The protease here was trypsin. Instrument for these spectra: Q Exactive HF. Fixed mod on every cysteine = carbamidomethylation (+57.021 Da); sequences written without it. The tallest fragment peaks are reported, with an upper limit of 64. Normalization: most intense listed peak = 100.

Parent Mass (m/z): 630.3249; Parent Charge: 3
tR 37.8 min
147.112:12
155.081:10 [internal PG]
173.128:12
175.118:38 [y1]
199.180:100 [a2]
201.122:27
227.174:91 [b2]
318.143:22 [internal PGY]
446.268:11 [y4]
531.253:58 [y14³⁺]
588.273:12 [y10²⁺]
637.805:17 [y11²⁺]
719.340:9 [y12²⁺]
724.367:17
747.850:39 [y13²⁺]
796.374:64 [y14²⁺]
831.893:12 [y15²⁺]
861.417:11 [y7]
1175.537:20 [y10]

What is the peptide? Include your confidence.
LLAPGYVGQEHYDVATR
Conf.: 99%
Other possibilities: nothing close